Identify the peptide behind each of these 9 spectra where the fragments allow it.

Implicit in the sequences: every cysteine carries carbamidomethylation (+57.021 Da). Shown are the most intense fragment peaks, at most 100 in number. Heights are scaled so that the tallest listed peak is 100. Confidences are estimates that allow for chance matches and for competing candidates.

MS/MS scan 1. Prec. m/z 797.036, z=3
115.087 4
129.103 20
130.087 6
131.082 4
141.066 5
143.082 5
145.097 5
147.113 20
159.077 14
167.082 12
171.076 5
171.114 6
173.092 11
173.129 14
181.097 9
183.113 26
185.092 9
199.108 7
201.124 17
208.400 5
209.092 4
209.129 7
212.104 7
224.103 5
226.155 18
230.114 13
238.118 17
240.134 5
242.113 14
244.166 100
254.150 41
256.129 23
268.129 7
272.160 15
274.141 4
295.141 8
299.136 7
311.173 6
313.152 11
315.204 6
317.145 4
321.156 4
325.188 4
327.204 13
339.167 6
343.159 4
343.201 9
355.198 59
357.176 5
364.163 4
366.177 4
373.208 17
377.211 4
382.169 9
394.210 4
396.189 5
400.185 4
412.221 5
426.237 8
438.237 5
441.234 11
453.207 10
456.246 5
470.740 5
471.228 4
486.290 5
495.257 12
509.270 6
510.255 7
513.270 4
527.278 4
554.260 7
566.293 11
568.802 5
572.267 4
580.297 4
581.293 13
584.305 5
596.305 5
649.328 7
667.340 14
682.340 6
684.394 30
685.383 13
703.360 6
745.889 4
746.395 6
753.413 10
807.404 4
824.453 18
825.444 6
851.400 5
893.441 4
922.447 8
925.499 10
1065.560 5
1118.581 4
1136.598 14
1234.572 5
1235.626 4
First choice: LSAASTATPSAVAS[+79.9663]ATAS[+79.9663]PTLEPK
Confidence: 85%
Lower-ranked matches: LSAASTATPS[+79.9663]AVASATAS[+79.9663]PTLEPK [10%]
The fragments leave the site open.
Formula: C95H163N25O42P2; Calculated mass: 2388.0863 Da; Cleavages seen: 10 of 23; Taxon: Neurospora crassa; Stretches of unproven order: L1-S2, S5-T8, P9-A17, P19-T20
Ions assigned, assuming the first:
y1: 147.113
y2: 244.166
y3: 373.208
y4: 486.290
y6: 684.394
y7: 851.400
b2: 201.124
b3: 272.160
b4: 343.201
b8: 703.360
y1-H2O: 129.103
y1-NH3: 130.087
y2-H2O: 226.155
y3-H2O: 355.198
y7-H3PO4: 753.413
y7-H3PO4++: 377.211
y8-H3PO4: 824.453
y8-NH3++: 453.207
y9-H3PO4: 925.499
y12-H3PO4: 1234.572
b2-H2O: 183.113
b3-H2O: 254.150
b4-H2O: 325.188
b5-H2O: 412.221
b6-H2O: 513.270
b7-H2O: 584.305
a2: 173.129
a4: 315.204
int(AA-CO): 115.087
int(SA-CO): 131.082
int(SA-H2O): 141.066
int(AA): 143.082
int(TA-CO): 145.097
int(SA): 159.077
int(PS-H2O): 167.082
int(AV): 171.114
int(TA): 173.092
int(TP-H2O): 181.097
int(PS): 185.092
int(TP): 199.108
int(SAA-H2O): 212.104
int(SAA): 230.114
int(PSA-H2O): 238.118
int(PSA): 256.129
int(TAT): 274.141
int(SAAS): 317.145
int(ATPS): 357.176
int(PSAVA): 426.237
int(PTLE): 441.234

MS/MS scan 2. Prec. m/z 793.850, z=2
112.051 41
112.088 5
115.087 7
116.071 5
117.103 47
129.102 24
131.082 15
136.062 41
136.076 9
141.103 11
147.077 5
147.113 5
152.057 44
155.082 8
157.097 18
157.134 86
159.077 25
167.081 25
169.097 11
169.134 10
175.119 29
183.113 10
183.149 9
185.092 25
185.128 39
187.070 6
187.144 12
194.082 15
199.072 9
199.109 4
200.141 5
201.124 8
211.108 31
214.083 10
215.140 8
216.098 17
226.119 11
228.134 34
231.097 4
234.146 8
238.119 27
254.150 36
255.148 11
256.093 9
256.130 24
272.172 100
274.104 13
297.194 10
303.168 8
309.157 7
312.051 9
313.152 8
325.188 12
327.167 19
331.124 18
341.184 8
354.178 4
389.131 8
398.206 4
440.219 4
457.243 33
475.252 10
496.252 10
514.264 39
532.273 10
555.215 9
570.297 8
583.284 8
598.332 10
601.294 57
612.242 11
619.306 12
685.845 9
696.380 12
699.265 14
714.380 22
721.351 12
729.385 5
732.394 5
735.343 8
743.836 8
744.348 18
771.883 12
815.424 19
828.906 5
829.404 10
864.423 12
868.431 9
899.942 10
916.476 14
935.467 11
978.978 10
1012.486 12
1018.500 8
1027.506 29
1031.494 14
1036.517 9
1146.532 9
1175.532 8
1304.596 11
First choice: ALSADDTTLSGPGS[+79.9663]SK
Confidence: 80%
Lower-ranked matches: ALSADDTTLSGPGSS[+79.9663]K [15%]
The fragments leave the site open.
Taxon: Neurospora crassa
Ions assigned, assuming the first:
y1: 147.113
y2: 234.146
y5: 555.215
y6: 612.242
y7: 699.265
b2: 185.128
y1-H2O: 129.102
y3-H3PO4: 303.168
y5-H3PO4: 457.243
y6-H3PO4: 514.264
y7-H3PO4: 601.294
y8-H3PO4: 714.380
y9-H3PO4: 815.424
y10-H3PO4: 916.476
y11-H3PO4: 1031.494
y12-H3PO4: 1146.532
y14-H3PO4: 1304.596
b3-H2O: 254.150
b4-H2O: 325.188
b5-H2O: 440.219
a2: 157.134
int(SAD-H2O): 256.093
int(SAD): 274.104
int(SADD): 389.131

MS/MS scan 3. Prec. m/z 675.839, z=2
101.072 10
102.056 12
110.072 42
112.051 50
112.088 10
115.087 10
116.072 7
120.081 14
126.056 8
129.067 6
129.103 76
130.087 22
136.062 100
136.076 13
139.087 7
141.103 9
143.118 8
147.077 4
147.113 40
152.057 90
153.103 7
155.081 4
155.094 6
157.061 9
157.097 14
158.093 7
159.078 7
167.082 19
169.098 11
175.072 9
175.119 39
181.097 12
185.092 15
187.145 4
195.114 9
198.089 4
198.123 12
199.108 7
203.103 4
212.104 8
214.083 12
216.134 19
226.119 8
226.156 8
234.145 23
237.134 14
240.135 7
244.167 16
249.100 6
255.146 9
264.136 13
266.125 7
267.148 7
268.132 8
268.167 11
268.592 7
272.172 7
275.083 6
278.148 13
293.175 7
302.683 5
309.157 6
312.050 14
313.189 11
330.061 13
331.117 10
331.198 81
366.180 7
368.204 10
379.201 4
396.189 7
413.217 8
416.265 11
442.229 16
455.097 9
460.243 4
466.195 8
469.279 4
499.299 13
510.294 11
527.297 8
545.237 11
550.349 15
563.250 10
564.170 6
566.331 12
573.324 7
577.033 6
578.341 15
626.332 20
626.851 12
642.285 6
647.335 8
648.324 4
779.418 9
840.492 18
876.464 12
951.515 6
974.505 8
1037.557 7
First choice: KSS[+79.9663]QPAVLEPSK
Confidence: 90%
Lower-ranked matches: KS[+79.9663]SQPAVLEPSK [10%]
The fragments leave the site open.
Formula: C55H96N15O22P; Calculated mass: 1349.6592 Da; Cleavages seen: 7 of 11; Taxon: Neurospora crassa; Stretches of unproven order: K1-S2, S3-Q4, P5-V7
Ions assigned, assuming the first:
y1: 147.113
y2: 234.145
y3: 331.198
y4: 460.243
y5: 573.324
y8: 840.492
b2: 216.134
y1-H2O: 129.103
y1-NH3: 130.087
y3-H2O: 313.189
y4-H2O: 442.229
y9-NH3: 951.515
y10-H3PO4: 1037.557
b2-H2O: 198.123
b2-NH3: 199.108
b4-H3PO4: 413.217
parent-H3PO4++: 626.851
int(PAV): 268.167
int(PAVLE): 510.294
Q immonium: 101.072
E immonium: 102.056

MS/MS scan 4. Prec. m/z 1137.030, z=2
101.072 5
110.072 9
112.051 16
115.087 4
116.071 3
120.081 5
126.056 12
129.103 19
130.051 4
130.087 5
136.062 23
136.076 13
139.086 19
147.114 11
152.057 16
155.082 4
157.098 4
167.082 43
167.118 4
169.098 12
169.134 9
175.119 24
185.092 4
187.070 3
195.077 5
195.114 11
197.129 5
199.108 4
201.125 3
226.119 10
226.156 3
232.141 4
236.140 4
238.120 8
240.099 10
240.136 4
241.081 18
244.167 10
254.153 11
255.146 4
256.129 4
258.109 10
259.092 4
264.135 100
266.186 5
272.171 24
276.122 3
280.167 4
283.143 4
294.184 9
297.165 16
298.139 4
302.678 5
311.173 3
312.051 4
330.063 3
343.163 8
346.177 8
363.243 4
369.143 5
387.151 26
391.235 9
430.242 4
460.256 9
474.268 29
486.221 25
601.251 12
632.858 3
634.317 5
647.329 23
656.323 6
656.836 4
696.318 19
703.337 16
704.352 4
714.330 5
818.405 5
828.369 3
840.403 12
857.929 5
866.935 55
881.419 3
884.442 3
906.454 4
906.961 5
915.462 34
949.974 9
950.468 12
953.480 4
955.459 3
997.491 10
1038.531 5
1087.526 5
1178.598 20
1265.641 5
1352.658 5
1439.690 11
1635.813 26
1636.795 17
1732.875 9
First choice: IYS[+79.9663]PPPVSSSPQLHNDTTPR
Confidence: 99%
Formula: C96H150N27O35P; Calculated mass: 2272.0525 Da; Cleavages seen: 12 of 19; Taxon: Neurospora crassa; Stretches of unproven order: I1-S3, P6-V7, P11-Q12, N15-D16
Ions assigned:
y1: 175.119
y2: 272.171
y4: 474.268
y6: 703.337
y7: 840.403
y8: 953.480
y10: 1178.598
y12: 1352.658
y13: 1439.690
y15: 1635.813
y15++: 818.405
y16: 1732.875
y16++: 866.935
y17++: 915.462
y2-NH3: 255.146
y16-H2O++: 857.929
y17-H2O++: 906.454
y18-H3PO4++: 949.974
b3-H3PO4: 346.177
b10-H3PO4: 997.491
int(PPV): 294.184
int(PPPV): 391.235
Q immonium: 101.072
H immonium: 110.072
Y immonium: 136.076
y17-H2O++ isotope: 906.961
y18-H3PO4++ isotope: 950.468

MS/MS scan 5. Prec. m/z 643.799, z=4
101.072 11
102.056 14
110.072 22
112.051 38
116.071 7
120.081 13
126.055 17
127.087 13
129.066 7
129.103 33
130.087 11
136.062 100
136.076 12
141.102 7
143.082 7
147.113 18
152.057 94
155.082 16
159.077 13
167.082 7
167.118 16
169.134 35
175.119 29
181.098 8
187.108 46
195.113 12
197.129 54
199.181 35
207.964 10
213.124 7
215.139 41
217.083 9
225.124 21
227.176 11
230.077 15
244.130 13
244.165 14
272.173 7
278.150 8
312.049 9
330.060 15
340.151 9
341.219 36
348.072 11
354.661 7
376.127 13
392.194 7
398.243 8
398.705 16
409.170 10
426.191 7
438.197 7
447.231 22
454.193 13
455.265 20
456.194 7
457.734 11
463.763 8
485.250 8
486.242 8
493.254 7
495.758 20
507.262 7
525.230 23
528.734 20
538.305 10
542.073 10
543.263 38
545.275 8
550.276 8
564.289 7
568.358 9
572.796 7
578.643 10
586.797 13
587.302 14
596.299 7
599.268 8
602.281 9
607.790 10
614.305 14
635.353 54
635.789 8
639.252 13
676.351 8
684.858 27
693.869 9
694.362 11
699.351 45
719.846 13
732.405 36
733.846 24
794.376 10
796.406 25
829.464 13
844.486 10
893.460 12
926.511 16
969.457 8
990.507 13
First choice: ELDNAPS[+79.9663]RKNT[+79.9663]PVPPPPM[+15.9949]GGPPK
Confidence: 90%
Formula: C105H172N30O39P2S; Calculated mass: 2571.1594 Da; Cleavages seen: 9 of 22; Taxon: Neurospora crassa; Stretches of unproven order: E1-V13, P17-M18
Ions assigned:
y1: 147.113
y2: 244.165
y3: 341.219
y4: 398.243
y5: 455.265
y7: 699.351
y8: 796.406
y8++: 398.705
y9: 893.460
y9++: 447.231
y10: 990.507
y10++: 495.758
y1-H2O: 129.103
y1-NH3: 130.087
y7-CH4SO: 635.353
y8-CH4SO: 732.405
y9-CH4SO: 829.464
y10-CH4SO: 926.511
b2-H2O: 225.124
b3-H2O: 340.151
b4-H2O: 454.193
b5-H2O: 525.230
a1: 102.056
a2: 215.139
int(PPM[+15.9949]GG): 456.194

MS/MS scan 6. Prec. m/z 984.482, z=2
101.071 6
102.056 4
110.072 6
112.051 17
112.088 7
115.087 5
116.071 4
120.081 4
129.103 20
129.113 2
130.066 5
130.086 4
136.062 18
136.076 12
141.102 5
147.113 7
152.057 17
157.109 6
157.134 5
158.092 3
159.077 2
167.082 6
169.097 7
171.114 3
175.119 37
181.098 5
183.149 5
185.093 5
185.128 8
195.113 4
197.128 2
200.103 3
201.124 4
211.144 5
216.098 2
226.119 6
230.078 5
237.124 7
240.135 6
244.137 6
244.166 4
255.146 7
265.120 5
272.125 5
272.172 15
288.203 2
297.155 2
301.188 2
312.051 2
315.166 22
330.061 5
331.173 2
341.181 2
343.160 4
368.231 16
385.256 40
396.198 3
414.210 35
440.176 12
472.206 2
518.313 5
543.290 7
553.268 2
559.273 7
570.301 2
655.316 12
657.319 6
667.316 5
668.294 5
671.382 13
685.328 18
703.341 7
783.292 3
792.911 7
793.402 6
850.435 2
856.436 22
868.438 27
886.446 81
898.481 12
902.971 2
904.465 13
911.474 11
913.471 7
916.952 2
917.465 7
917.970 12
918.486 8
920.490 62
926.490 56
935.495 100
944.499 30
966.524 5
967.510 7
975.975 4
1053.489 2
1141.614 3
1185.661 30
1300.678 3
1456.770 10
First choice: RSST[+79.9663]GVDGQTVNTTVPIR
Confidence: 85%
Formula: C77H135N26O32P; Calculated mass: 1966.9473 Da; Cleavages seen: 8 of 17; Taxon: Neurospora crassa; Stretches of unproven order: R1-S2, G5-V6, G8-V15
Ions assigned:
y1: 175.119
y2: 288.203
y3: 385.256
y11: 1185.661
y12: 1300.678
y14: 1456.770
b2: 244.137
b3: 331.173
y1-H2O: 157.109
y1-NH3: 158.092
y3-NH3: 368.231
b4-H3PO4: 414.210
b6-H3PO4: 570.301
b7-H3PO4: 685.328
a1: 129.113
parent-H3PO4++: 935.495
parent-NH3++: 975.975
int(GVD): 272.125
int(TVN-H2O): 297.155
int(TVN): 315.166
Q immonium: 101.071
R-NH3 immonium: 112.088

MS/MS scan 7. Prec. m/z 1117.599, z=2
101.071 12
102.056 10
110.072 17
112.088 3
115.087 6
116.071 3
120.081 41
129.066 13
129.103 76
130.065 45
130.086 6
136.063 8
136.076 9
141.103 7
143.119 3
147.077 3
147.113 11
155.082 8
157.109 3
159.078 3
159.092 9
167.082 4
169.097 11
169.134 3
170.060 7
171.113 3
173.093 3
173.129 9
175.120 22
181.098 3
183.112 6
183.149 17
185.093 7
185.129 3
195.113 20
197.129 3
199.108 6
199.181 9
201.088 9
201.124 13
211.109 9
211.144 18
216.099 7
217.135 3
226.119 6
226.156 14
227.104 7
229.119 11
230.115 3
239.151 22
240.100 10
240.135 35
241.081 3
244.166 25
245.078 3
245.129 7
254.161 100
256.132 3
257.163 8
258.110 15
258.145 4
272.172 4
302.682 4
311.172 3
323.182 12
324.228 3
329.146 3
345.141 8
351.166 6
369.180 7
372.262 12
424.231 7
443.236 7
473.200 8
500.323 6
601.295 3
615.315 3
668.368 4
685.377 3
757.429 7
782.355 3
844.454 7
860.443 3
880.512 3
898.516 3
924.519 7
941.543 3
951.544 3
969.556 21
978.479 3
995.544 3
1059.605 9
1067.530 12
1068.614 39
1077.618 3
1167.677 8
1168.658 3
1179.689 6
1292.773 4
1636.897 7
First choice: RPS[+79.9663]TFLTLAPIISGAEQKPK
Confidence: 75%
Lower-ranked matches: RPST[+79.9663]FLTLAPIISGAEQKPK [20%]
The fragments leave the site open.
Taxon: Neurospora crassa
Ions assigned, assuming the first:
y1: 147.113
y2: 244.166
y3: 372.262
y4: 500.323
y7: 757.429
y8: 844.454
y11: 1167.677
b2: 254.161
b6: 782.355
b9: 1067.530
y1-H2O: 129.103
y1-NH3: 130.086
y2-H2O: 226.156
b3-H3PO4: 323.182
b4-H3PO4: 424.231
b8-H3PO4: 898.516
b8-H2O: 978.479
b9-H3PO4: 969.556
b11-H3PO4: 1179.689
b12-H3PO4: 1292.773
b16-H3PO4: 1636.897
parent-H3PO4++: 1068.614
int(SGA): 216.099
int(GAE-H2O): 240.100
int(ISG-H2O): 240.135
int(GAE): 258.110
int(ISG): 258.145
int(PII): 324.228
int(AEQ): 329.146
int(SGAE): 345.141
Q immonium: 101.071
E immonium: 102.056
R-NH3 immonium: 112.088
F immonium: 120.081

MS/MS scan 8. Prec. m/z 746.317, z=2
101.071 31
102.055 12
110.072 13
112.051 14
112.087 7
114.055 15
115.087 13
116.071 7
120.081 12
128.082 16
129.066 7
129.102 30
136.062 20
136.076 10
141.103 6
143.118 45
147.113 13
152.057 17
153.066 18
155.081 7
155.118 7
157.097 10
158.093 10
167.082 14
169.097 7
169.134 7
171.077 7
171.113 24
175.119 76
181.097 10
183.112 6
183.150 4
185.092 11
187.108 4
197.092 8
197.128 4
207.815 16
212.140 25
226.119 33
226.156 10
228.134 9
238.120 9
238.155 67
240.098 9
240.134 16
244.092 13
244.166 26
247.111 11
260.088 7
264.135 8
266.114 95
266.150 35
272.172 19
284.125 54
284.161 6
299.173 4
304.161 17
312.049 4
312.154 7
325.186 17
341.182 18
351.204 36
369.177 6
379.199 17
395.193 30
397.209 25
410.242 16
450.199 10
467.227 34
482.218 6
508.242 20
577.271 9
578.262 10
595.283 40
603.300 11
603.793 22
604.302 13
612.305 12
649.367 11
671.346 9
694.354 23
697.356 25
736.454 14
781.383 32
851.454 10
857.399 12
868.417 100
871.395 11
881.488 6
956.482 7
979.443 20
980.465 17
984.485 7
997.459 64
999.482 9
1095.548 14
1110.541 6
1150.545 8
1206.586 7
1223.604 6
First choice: [+42.0106]-ATS[+79.9663]LESSVQYER
Confidence: 50%
Lower-ranked matches: [+42.0106]-AT[+79.9663]SLESSVQYER [40%]
The fragments leave the site open.
Taxon: Neurospora crassa
Ions assigned, assuming the first:
y1: 175.119
y2: 304.161
y3: 467.227
y4: 595.283
y5: 694.354
y6: 781.383
y7: 868.417
y8: 997.459
y9: 1110.541
b1: 114.055
y1-NH3: 158.093
y3-NH3: 450.199
y4-H2O: 577.271
y4-NH3: 578.262
y8-H2O: 979.443
b2-H2O: 197.092
b3-H3PO4: 284.125
b4-H3PO4: 397.209
a2: 187.108
Q immonium: 101.071
E immonium: 102.055
R-NH3 immonium: 112.087
Y immonium: 136.076

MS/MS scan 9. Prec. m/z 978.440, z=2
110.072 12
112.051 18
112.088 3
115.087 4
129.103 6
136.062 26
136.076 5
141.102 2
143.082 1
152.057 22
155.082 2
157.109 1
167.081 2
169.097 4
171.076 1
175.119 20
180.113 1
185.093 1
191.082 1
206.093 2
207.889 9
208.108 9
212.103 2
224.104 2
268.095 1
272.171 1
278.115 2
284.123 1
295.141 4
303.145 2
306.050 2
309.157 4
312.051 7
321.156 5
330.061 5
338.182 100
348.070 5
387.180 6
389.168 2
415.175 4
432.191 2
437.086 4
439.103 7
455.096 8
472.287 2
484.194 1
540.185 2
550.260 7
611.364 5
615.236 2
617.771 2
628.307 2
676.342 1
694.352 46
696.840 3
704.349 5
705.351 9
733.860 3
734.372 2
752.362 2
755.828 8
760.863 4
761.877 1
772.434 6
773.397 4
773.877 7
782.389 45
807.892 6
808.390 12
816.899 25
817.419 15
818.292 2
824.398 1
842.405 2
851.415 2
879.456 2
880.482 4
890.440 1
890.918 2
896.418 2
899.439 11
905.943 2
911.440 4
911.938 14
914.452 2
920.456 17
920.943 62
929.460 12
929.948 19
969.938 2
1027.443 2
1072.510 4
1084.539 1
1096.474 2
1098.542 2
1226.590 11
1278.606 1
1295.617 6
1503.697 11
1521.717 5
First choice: QPS[+79.9663]PGPGPGPGSGPRPDYR
Confidence: 99%
Formula: C81H123N26O29P; Calculated mass: 1954.8687 Da; Cleavages seen: 8 of 18; Taxon: Neurospora crassa; Stretches of unproven order: Q1-S3, P6-G7, P8-R15
Ions assigned:
y1: 175.119
y2: 338.182
y4: 550.260
y12++: 628.307
y14++: 705.351
y15++: 733.860
y16++: 782.389
b16: 1503.697
y1-H2O: 157.109
y2-NH3: 321.156
y13-NH3: 1295.617
y14-NH3++: 696.840
y16-NH3++: 773.877
y17-H3PO4++: 816.899
b2-H2O: 208.108
b3-H3PO4: 295.141
b11-H3PO4: 911.440
b17-H3PO4++: 760.863
b18-H3PO4++: 842.405
parent-H3PO4++: 929.460
parent-NH3++: 969.938
int(GPG): 212.103
int(PGPG): 309.157
R-NH3 immonium: 112.088
Y immonium: 136.076

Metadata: The specimen is from Neurospora crassa. The study asks how Neurospora crassa changes protein phosphorylation in the first minutes after sensing plant cell wall-related sugars. Sucrose-grown wild-type mycelium was starved briefly, then shifted for 2 min to D-galacturonic acid plus L-rhamnose, D-glucose, D-xylose, cellobiose or glucomannodextrins, or kept for 1 h without carbon, with 4 biological replicates. Global proteome and IMAC-enriched phosphoproteome were measured label-free. The peptides result from digestion with trypsin. Data were collected on Q Exactive.